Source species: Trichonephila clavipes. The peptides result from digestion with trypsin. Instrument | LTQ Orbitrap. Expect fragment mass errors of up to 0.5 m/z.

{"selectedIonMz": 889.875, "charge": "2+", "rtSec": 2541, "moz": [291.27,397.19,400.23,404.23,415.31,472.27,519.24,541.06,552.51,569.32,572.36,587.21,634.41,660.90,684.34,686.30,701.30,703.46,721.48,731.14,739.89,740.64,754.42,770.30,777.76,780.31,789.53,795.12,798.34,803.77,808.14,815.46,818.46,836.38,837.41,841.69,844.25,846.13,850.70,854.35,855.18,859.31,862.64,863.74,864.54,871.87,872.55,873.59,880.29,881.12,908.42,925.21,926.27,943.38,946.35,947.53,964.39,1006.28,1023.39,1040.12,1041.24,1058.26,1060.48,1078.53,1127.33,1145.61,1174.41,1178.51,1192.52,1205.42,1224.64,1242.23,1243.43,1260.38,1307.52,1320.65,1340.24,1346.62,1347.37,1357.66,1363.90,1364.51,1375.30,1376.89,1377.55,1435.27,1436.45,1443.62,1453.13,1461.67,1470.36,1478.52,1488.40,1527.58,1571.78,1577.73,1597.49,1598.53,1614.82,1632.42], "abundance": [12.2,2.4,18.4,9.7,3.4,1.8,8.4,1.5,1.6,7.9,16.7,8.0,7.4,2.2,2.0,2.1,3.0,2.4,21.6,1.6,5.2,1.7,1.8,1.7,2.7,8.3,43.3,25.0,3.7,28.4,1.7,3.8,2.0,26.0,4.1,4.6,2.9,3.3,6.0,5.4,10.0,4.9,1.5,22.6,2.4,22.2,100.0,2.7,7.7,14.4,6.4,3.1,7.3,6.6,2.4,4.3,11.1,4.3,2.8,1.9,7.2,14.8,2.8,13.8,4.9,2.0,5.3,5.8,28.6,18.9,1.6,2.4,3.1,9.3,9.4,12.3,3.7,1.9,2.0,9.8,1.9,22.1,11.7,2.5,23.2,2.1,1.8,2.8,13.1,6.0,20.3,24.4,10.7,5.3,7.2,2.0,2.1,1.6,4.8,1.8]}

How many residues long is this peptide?
17 residues in total.

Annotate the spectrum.
y_3 291.27, y_4 404.23, y_5 519.24, y_6 634.41, y_7 721.48, y_8 836.38, y_9 964.39, y_10 1078.53, y_11 1192.52, y_12 1307.52, y_13 1364.51, y_14 1478.52, y_14^2+ 739.89, y_15^2+ 803.77, y_16^2+ 854.35, b_4 415.31, b_6 587.21, b_7 701.30, b_8 815.46, b_9 943.38, b_10 1058.26, b_11 1145.61, b_12 1260.38, b_13 1375.30, b_14 1488.40, y_9-H2O 946.35, y_10-H2O 1060.48, y_11-H2O 1174.41, y_14-NH3 1461.67, b_4-H2O 397.19, b_6-H2O 569.32, b_8-NH3 798.34, b_9-H2O 925.21, b_9-NH3 926.27, b_10-NH3 1041.24, b_11-H2O 1127.33, b_12-NH3 1243.43, b_14-H2O 1470.36, b_15-H2O 1527.58, p-H2O^2+ 881.12, y_8 isotope 837.41

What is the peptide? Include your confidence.
1) ATQNGDNNQDSDDLGSK [confident]

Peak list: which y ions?
y3, y4, y5, y6, y7, y8, y9, y10, y11, y12, y13, y14, y15 and y16.

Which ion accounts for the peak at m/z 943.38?
At m/z 943.38 the ion is b_9, which denotes the first 9 residues (ATQNGDNNQ), charge 1+.

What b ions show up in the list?
b4, b6, b7, b8, b9, b10, b11, b12, b13 and b14.

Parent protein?
Spider silk-constituting element SpiCE-NMi1 (SpiCE-NMi1, A0A8X6WI55), residues 698 to 714.